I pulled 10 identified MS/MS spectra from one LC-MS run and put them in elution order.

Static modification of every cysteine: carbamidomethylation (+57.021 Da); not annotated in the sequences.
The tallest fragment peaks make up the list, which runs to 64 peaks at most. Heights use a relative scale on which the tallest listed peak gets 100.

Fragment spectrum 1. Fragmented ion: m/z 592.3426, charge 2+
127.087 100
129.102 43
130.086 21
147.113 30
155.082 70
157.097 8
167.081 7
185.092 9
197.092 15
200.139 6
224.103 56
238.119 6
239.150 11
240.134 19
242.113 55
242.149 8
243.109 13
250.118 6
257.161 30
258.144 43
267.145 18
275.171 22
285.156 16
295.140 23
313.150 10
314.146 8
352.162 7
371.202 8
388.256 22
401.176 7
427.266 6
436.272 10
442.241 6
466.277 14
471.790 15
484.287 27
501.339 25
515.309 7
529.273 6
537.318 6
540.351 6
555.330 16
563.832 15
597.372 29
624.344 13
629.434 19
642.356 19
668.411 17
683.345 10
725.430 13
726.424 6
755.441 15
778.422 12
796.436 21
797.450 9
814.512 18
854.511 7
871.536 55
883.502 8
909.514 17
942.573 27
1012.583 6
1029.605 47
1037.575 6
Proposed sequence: GPSAGGQKLLQK, almost certain
Theoretical neutral mass: 1182.6721 Da; Precursor neutral mass: 1182.671 Da; Residues the ladder does not order: G6-Q7
What each peak is:
127.087 100 a2
129.102 43 y1-H2O
130.086 21 y1-NH3
147.113 30 y1
155.082 70 b2
157.097 8 internal PS-CO
167.081 7 internal PS-H2O
185.092 9 internal PS
197.092 15 ?
200.139 6 ?
224.103 56 b3-H2O
238.119 6 ?
239.150 11 ?
240.134 19 ?
242.113 55 b3
242.149 8 internal LQ
243.109 13 internal GGQ
250.118 6 ?
257.161 30 y2-H2O
258.144 43 y2-NH3
267.145 18 ?
275.171 22 y2
285.156 16 a4
295.140 23 b4-H2O
313.150 10 b4
314.146 8 internal AGGQ
352.162 7 b5-H2O
371.202 8 internal GGQK
388.256 22 y3
401.176 7 ?
427.266 6 internal GQKL
436.272 10 y8++
442.241 6 ?
466.277 14 ?
471.790 15 y9++
484.287 27 ?
501.339 25 y4
515.309 7 y10++
529.273 6 ?
537.318 6 ?
540.351 6 ?
555.330 16 ?
563.832 15 y11++
597.372 29 ?
624.344 13 ?
629.434 19 y5
642.356 19 ?
668.411 17 ?
683.345 10 b8
725.430 13 ?
726.424 6 ?
755.441 15 ?
778.422 12 b9-H2O
796.436 21 b9
797.450 9 ?
814.512 18 y7
854.511 7 y8-NH3
871.536 55 y8
883.502 8 ?
909.514 17 b10
942.573 27 y9
1012.583 6 y10-NH3
1029.605 47 y10
1037.575 6 b11

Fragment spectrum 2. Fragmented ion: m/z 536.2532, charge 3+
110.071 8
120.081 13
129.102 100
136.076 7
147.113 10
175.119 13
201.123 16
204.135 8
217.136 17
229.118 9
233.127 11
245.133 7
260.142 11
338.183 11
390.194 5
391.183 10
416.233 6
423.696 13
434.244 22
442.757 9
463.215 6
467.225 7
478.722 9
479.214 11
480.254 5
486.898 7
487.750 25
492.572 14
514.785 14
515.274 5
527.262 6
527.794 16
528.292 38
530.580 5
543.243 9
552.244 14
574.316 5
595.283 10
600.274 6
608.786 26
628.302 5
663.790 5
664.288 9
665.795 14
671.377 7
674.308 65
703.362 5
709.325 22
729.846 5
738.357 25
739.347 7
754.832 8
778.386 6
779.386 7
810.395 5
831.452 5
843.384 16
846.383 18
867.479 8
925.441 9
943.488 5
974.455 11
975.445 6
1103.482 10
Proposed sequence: MKMIEQHNQEYR, almost certain
Theoretical neutral mass: 1605.7392 Da; Precursor neutral mass: 1605.738 Da; Residues the ladder does not order: none
What each peak is:
110.071 8 immonium H
120.081 13 ?
129.102 100 ?
136.076 7 immonium Y
147.113 10 ?
175.119 13 y1
201.123 16 ?
204.135 8 ?
217.136 17 internal MI-CO
229.118 9 ?
233.127 11 ?
245.133 7 internal MI
260.142 11 b2
338.183 11 y2
390.194 5 ?
391.183 10 b3
416.233 6 ?
423.696 13 y6++
434.244 22 ?
442.757 9 ?
463.215 6 ?
467.225 7 y3
478.722 9 y7-H2O++
479.214 11 y7-NH3++
480.254 5 ?
486.898 7 ?
487.750 25 ?
492.572 14 y11+++
514.785 14 ?
515.274 5 ?
527.262 6 ?
527.794 16 ?
528.292 38 ?
530.580 5 precursor-NH3+++
543.243 9 y8-H2O++
552.244 14 y8++
574.316 5 ?
595.283 10 y4
600.274 6 y9-NH3++
608.786 26 y9++
628.302 5 ?
663.790 5 ?
664.288 9 ?
665.795 14 y10-NH3++
671.377 7 ?
674.308 65 y10++
703.362 5 ?
709.325 22 y5
729.846 5 y11-NH3++
738.357 25 y11++
739.347 7 ?
754.832 8 ?
778.386 6 ?
779.386 7 ?
810.395 5 ?
831.452 5 ?
843.384 16 ?
846.383 18 y6
867.479 8 ?
925.441 9 ?
943.488 5 ?
974.455 11 y7
975.445 6 ?
1103.482 10 y8

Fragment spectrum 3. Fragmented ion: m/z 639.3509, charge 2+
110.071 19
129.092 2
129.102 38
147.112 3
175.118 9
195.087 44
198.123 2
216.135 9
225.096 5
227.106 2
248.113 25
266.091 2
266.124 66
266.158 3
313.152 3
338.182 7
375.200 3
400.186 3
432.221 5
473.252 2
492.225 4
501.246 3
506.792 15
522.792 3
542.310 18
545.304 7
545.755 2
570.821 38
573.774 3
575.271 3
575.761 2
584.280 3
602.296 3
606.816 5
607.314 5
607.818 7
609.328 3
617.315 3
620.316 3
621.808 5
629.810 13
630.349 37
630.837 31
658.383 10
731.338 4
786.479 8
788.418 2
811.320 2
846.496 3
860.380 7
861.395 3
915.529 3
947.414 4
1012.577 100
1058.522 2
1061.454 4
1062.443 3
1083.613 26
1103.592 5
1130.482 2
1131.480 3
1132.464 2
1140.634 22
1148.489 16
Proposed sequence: HGAPEKLLGAER, almost certain
Theoretical neutral mass: 1276.6888 Da; Precursor neutral mass: 1276.687 Da; Residues the ladder does not order: A10-E11
What each peak is:
110.071 19 immonium H
129.092 2 ?
129.102 38 ?
147.112 3 ?
175.118 9 y1
195.087 44 b2
198.123 2 ?
216.135 9 ?
225.096 5 ?
227.106 2 ?
248.113 25 b3-H2O
266.091 2 ?
266.124 66 b3
266.158 3 ?
313.152 3 ?
338.182 7 ?
375.200 3 y3
400.186 3 ?
432.221 5 y4
473.252 2 ?
492.225 4 ?
501.246 3 ?
506.792 15 y9++
522.792 3 ?
542.310 18 y10++
545.304 7 y5
545.755 2 ?
570.821 38 y11++
573.774 3 ?
575.271 3 ?
575.761 2 ?
584.280 3 ?
602.296 3 ?
606.816 5 ?
607.314 5 ?
607.818 7 ?
609.328 3 ?
617.315 3 ?
620.316 3 b6
621.808 5 ?
629.810 13 ?
630.349 37 precursor-H2O++
630.837 31 precursor-NH3++
658.383 10 y6
731.338 4 ?
786.479 8 y7
788.418 2 ?
811.320 2 ?
846.496 3 ?
860.380 7 ?
861.395 3 ?
915.529 3 y8
947.414 4 ?
1012.577 100 y9
1058.522 2 ?
1061.454 4 ?
1062.443 3 ?
1083.613 26 y10
1103.592 5 b11
1130.482 2 ?
1131.480 3 ?
1132.464 2 ?
1140.634 22 y11
1148.489 16 ?

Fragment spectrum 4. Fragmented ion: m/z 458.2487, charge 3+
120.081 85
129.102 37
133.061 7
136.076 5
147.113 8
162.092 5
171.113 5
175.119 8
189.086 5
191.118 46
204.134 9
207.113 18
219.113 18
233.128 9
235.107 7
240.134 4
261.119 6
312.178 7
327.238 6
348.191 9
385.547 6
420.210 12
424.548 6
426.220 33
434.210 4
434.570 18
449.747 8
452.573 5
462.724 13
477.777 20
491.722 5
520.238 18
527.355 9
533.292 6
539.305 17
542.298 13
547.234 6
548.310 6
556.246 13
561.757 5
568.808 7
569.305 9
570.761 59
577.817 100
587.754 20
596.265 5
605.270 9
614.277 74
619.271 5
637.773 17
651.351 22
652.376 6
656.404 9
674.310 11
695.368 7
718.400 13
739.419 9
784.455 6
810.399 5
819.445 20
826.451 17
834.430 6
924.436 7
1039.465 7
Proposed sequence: AFAEKSSLINHR, almost certain
Theoretical neutral mass: 1371.7259 Da; Precursor neutral mass: 1371.724 Da; Residues the ladder does not order: S7-L8
What each peak is:
120.081 85 immonium F
129.102 37 ?
133.061 7 ?
136.076 5 ?
147.113 8 ?
162.092 5 ?
171.113 5 ?
175.119 8 y1
189.086 5 ?
191.118 46 a2
204.134 9 ?
207.113 18 ?
219.113 18 b2
233.128 9 ?
235.107 7 ?
240.134 4 ?
261.119 6 ?
312.178 7 y2
327.238 6 ?
348.191 9 ?
385.547 6 y10+++
420.210 12 ?
424.548 6 ?
426.220 33 y3
434.210 4 ?
434.570 18 y11+++
449.747 8 ?
452.573 5 precursor-NH3+++
462.724 13 ?
477.777 20 y8++
491.722 5 ?
520.238 18 ?
527.355 9 ?
533.292 6 y9-H2O++
539.305 17 y4
542.298 13 y9++
547.234 6 ?
548.310 6 ?
556.246 13 ?
561.757 5 ?
568.808 7 y10-H2O++
569.305 9 y10-NH3++
570.761 59 ?
577.817 100 y10++
587.754 20 ?
596.265 5 ?
605.270 9 ?
614.277 74 ?
619.271 5 ?
637.773 17 ?
651.351 22 y11++
652.376 6 ?
656.404 9 ?
674.310 11 ?
695.368 7 ?
718.400 13 ?
739.419 9 y6
784.455 6 ?
810.399 5 ?
819.445 20 ?
826.451 17 y7
834.430 6 b8
924.436 7 ?
1039.465 7 ?

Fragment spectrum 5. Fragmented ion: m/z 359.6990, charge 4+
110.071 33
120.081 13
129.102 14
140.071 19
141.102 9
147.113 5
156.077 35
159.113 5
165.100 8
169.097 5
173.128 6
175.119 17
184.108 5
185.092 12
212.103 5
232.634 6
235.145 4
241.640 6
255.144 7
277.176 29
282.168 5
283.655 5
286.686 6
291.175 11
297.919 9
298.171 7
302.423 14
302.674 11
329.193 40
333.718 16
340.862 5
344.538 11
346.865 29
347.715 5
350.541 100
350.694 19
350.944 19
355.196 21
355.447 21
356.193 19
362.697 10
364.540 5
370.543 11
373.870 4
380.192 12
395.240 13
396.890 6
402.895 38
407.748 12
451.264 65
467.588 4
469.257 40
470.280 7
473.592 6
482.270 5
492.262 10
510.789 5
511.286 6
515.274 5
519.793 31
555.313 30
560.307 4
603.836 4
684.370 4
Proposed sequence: QTPAHSLEQLRR, almost certain
Theoretical neutral mass: 1434.7692 Da; Precursor neutral mass: 1434.767 Da; Residues the ladder does not order: Q1-T2, L7-E8, Q9-R11
What each peak is:
110.071 33 immonium H
120.081 13 ?
129.102 14 ?
140.071 19 ?
141.102 9 ?
147.113 5 ?
156.077 35 ?
159.113 5 ?
165.100 8 ?
169.097 5 ?
173.128 6 ?
175.119 17 y1
184.108 5 ?
185.092 12 ?
212.103 5 b2-H2O
232.634 6 ?
235.145 4 ?
241.640 6 ?
255.144 7 ?
277.176 29 ?
282.168 5 ?
283.655 5 ?
286.686 6 y4++
291.175 11 ?
297.919 9 ?
298.171 7 ?
302.423 14 y10++++
302.674 11 y10++++ M+1
329.193 40 ?
333.718 16 ?
340.862 5 ?
344.538 11 ?
346.865 29 y8+++
347.715 5 ?
350.541 100 ?
350.694 19 ?
350.944 19 ?
355.196 21 precursor-H2O++++
355.447 21 precursor-H2O++++ M+1
356.193 19 ?
362.697 10 ?
364.540 5 ?
370.543 11 y9+++
373.870 4 ?
380.192 12 b4-H2O
395.240 13 ?
396.890 6 ?
402.895 38 y10+++
407.748 12 y6++
451.264 65 y7++
467.588 4 ?
469.257 40 ?
470.280 7 ?
473.592 6 ?
482.270 5 ?
492.262 10 ?
510.789 5 y8-H2O++
511.286 6 y8-H2O++ M+1
515.274 5 ?
519.793 31 y8++
555.313 30 y9++
560.307 4 ?
603.836 4 y10++
684.370 4 ?

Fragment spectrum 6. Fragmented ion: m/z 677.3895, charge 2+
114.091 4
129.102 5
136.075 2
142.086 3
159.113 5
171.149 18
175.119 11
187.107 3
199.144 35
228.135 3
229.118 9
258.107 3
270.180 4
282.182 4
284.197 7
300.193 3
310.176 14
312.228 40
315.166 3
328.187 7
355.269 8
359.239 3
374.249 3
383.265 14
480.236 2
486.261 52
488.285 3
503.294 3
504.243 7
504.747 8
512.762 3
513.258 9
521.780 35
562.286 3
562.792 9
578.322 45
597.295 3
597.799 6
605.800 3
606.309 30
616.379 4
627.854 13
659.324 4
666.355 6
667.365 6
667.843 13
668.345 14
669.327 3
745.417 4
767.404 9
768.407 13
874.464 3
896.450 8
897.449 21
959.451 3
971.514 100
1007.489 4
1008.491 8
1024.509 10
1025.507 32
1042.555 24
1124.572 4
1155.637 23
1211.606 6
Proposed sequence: VVLAPEEKEALR, almost certain
Theoretical neutral mass: 1352.7664 Da; Precursor neutral mass: 1352.764 Da; Residues the ladder does not order: A10-L11
What each peak is:
114.091 4 ?
129.102 5 ?
136.075 2 ?
142.086 3 ?
159.113 5 ?
171.149 18 a2
175.119 11 y1
187.107 3 ?
199.144 35 b2
228.135 3 ?
229.118 9 ?
258.107 3 ?
270.180 4 ?
282.182 4 internal LAP
284.197 7 internal VLA
300.193 3 ?
310.176 14 ?
312.228 40 b3
315.166 3 ?
328.187 7 ?
355.269 8 a4
359.239 3 y3
374.249 3 ?
383.265 14 b4
480.236 2 ?
486.261 52 y8++
488.285 3 y4
503.294 3 ?
504.243 7 ?
504.747 8 ?
512.762 3 ?
513.258 9 ?
521.780 35 y9++
562.286 3 ?
562.792 9 ?
578.322 45 y10++
597.295 3 ?
597.799 6 ?
605.800 3 ?
606.309 30 ?
616.379 4 y5
627.854 13 y11++
659.324 4 ?
666.355 6 ?
667.365 6 ?
667.843 13 ?
668.345 14 ?
669.327 3 ?
745.417 4 y6
767.404 9 ?
768.407 13 ?
874.464 3 y7
896.450 8 ?
897.449 21 ?
959.451 3 ?
971.514 100 y8
1007.489 4 ?
1008.491 8 ?
1024.509 10 ?
1025.507 32 ?
1042.555 24 y9
1124.572 4 ?
1155.637 23 y10
1211.606 6 ?

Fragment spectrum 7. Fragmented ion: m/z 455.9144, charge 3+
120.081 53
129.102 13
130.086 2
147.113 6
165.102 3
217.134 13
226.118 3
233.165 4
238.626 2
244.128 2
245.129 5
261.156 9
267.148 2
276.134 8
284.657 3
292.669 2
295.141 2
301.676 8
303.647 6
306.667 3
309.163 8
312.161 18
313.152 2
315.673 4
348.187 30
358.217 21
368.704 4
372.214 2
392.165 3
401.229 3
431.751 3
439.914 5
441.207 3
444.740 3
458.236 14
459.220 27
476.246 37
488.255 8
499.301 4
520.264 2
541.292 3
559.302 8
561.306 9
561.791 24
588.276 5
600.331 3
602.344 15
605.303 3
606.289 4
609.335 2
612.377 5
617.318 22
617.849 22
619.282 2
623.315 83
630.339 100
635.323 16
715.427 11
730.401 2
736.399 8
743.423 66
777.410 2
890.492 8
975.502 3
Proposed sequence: MLRASALFQSNK, almost certain
Theoretical neutral mass: 1364.7235 Da; Precursor neutral mass: 1364.721 Da; Residues the ladder does not order: A4-S5
What each peak is:
120.081 53 immonium F
129.102 13 y1-H2O
130.086 2 y1-NH3
147.113 6 y1
165.102 3 ?
217.134 13 a2
226.118 3 ?
233.165 4 ?
238.626 2 y4++
244.128 2 y2-NH3
245.129 5 b2
261.156 9 y2
267.148 2 ?
276.134 8 internal FQ
284.657 3 ?
292.669 2 ?
295.141 2 ?
301.676 8 ?
303.647 6 y5-NH3++
306.667 3 b6-H2O++
309.163 8 ?
312.161 18 y5++
313.152 2 ?
315.673 4 b6++
348.187 30 y3
358.217 21 ?
368.704 4 y6++
372.214 2 b7++
392.165 3 ?
401.229 3 b3
431.751 3 ?
439.914 5 ?
441.207 3 ?
444.740 3 ?
458.236 14 y4-H2O
459.220 27 y4-NH3
476.246 37 y4
488.255 8 ?
499.301 4 ?
520.264 2 ?
541.292 3 b5-H2O
559.302 8 b5
561.306 9 y10++
561.791 24 ?
588.276 5 ?
600.331 3 ?
602.344 15 a6
605.303 3 y5-H2O
606.289 4 y5-NH3
609.335 2 y11-NH3++
612.377 5 ?
617.318 22 ?
617.849 22 y11++
619.282 2 ?
623.315 83 y5
630.339 100 b6
635.323 16 ?
715.427 11 a7
730.401 2 ?
736.399 8 y6
743.423 66 b7
777.410 2 ?
890.492 8 b8
975.502 3 ?

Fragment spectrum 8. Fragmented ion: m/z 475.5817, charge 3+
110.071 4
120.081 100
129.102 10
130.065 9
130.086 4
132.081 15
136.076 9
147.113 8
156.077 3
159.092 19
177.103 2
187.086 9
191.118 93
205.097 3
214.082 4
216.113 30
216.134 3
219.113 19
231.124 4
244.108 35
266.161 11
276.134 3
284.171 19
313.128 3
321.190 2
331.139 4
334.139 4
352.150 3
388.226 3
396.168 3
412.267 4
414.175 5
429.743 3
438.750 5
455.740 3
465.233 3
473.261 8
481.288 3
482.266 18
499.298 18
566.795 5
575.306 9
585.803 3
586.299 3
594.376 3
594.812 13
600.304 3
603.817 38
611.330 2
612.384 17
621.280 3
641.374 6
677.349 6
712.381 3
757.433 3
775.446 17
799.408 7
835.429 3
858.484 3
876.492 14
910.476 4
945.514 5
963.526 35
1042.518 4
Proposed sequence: AFGWSTYLSKHK, almost certain
Theoretical neutral mass: 1423.7248 Da; Precursor neutral mass: 1423.723 Da; Residues the ladder does not order: none
What each peak is:
110.071 4 immonium H
120.081 100 immonium F
129.102 10 y1-H2O
130.065 9 ?
130.086 4 y1-NH3
132.081 15 ?
136.076 9 immonium Y
147.113 8 y1
156.077 3 ?
159.092 19 immonium W
177.103 2 internal FG-CO
187.086 9 ?
191.118 93 a2
205.097 3 internal FG
214.082 4 ?
216.113 30 internal GW-CO
216.134 3 internal SK
219.113 19 b2
231.124 4 ?
244.108 35 internal GW
266.161 11 y2-H2O
276.134 3 b3
284.171 19 y2
313.128 3 internal GWS-H2O
321.190 2 ?
331.139 4 internal GWS
334.139 4 internal STY-H2O
352.150 3 internal STY
388.226 3 y6++
396.168 3 ?
412.267 4 y3
414.175 5 ?
429.743 3 y7-H2O++
438.750 5 y7++
455.740 3 ?
465.233 3 internal STYL
473.261 8 y8-H2O++
481.288 3 y4-H2O
482.266 18 y8++
499.298 18 y4
566.795 5 y9-NH3++
575.306 9 y9++
585.803 3 ?
586.299 3 ?
594.376 3 y5-H2O
594.812 13 y10-H2O++
600.304 3 ?
603.817 38 y10++
611.330 2 ?
612.384 17 y5
621.280 3 ?
641.374 6 ?
677.349 6 y11++
712.381 3 ?
757.433 3 y6-H2O
775.446 17 y6
799.408 7 ?
835.429 3 ?
858.484 3 y7-H2O
876.492 14 y7
910.476 4 ?
945.514 5 y8-H2O
963.526 35 y8
1042.518 4 ?

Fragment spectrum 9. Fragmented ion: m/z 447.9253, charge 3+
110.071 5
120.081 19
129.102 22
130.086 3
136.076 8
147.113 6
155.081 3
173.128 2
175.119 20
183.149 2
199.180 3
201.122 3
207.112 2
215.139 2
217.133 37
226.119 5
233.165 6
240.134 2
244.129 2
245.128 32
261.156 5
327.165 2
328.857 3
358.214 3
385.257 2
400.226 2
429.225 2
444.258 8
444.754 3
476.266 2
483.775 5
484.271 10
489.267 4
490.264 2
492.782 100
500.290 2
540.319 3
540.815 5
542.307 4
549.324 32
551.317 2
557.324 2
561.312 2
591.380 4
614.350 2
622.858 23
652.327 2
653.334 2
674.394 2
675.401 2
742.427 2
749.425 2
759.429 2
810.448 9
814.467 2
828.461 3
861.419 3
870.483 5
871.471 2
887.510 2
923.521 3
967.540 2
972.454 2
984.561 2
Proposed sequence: PFLPGATVLRDR, highly likely
Theoretical neutral mass: 1340.7565 Da; Precursor neutral mass: 1340.754 Da; Residues the ladder does not order: G5-D11
What each peak is:
110.071 5 ?
120.081 19 immonium F
129.102 22 ?
130.086 3 ?
136.076 8 ?
147.113 6 ?
155.081 3 internal PG
173.128 2 internal TV-CO
175.119 20 y1
183.149 2 ?
199.180 3 ?
201.122 3 internal TV
207.112 2 ?
215.139 2 ?
217.133 37 a2
226.119 5 internal PGA
233.165 6 ?
240.134 2 ?
244.129 2 ?
245.128 32 b2
261.156 5 ?
327.165 2 internal PGAT
328.857 3 y9+++
358.214 3 b3
385.257 2 ?
400.226 2 ?
429.225 2 ?
444.258 8 y8++
444.754 3 ?
476.266 2 ?
483.775 5 y9-H2O++
484.271 10 y9-NH3++
489.267 4 ?
490.264 2 ?
492.782 100 y9++
500.290 2 ?
540.319 3 y10-H2O++
540.815 5 y10-NH3++
542.307 4 y4-NH3
549.324 32 y10++
551.317 2 ?
557.324 2 ?
561.312 2 ?
591.380 4 ?
614.350 2 y11-NH3++
622.858 23 y11++
652.327 2 ?
653.334 2 ?
674.394 2 ?
675.401 2 ?
742.427 2 y6-NH3
749.425 2 ?
759.429 2 ?
810.448 9 ?
814.467 2 ?
828.461 3 ?
861.419 3 ?
870.483 5 y8-NH3
871.471 2 ?
887.510 2 y8
923.521 3 ?
967.540 2 ?
972.454 2 ?
984.561 2 y9

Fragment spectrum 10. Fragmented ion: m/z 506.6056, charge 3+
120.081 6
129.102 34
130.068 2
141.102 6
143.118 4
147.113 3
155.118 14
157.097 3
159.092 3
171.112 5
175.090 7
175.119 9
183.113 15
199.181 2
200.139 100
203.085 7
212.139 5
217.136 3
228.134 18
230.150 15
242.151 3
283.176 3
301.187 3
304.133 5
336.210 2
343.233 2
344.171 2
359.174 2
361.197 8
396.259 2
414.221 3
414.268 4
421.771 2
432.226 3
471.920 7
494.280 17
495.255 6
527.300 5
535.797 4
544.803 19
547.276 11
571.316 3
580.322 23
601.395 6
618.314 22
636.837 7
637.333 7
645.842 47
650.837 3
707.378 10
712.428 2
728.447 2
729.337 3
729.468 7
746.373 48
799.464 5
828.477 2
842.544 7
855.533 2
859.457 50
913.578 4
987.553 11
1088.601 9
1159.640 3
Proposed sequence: NIMATKIQAWWR, almost certain
Theoretical neutral mass: 1516.7973 Da; Precursor neutral mass: 1516.795 Da; Residues the ladder does not order: N1-I2
What each peak is:
120.081 6 ?
129.102 34 ?
130.068 2 ?
141.102 6 ?
143.118 4 ?
147.113 3 ?
155.118 14 ?
157.097 3 ?
159.092 3 immonium W
171.112 5 ?
175.090 7 internal MA-CO
175.119 9 y1
183.113 15 ?
199.181 2 ?
200.139 100 a2
203.085 7 internal MA
212.139 5 internal TK-H2O
217.136 3 ?
228.134 18 b2
230.150 15 internal TK
242.151 3 internal IQ
283.176 3 internal ATK-H2O
301.187 3 internal ATK
304.133 5 internal MAT
336.210 2 ?
343.233 2 internal TKI
344.171 2 y2-NH3
359.174 2 b3
361.197 8 y2
396.259 2 ?
414.221 3 ?
414.268 4 internal ATKI
421.771 2 ?
432.226 3 internal MATK
471.920 7 ?
494.280 17 y7++
495.255 6 ?
527.300 5 ?
535.797 4 y8-H2O++
544.803 19 y8++
547.276 11 y3
571.316 3 y9-H2O++
580.322 23 y9++
601.395 6 ?
618.314 22 y4
636.837 7 y10-H2O++
637.333 7 y10-NH3++
645.842 47 y10++
650.837 3 ?
707.378 10 ?
712.428 2 ?
728.447 2 ?
729.337 3 ?
729.468 7 ?
746.373 48 y5
799.464 5 ?
828.477 2 ?
842.544 7 ?
855.533 2 ?
859.457 50 y6
913.578 4 ?
987.553 11 y7
1088.601 9 y8
1159.640 3 y9

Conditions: Recorded for this sample: run type: standard. Precursor fragmentation: HCD. These are synthetic peptides, not a digest.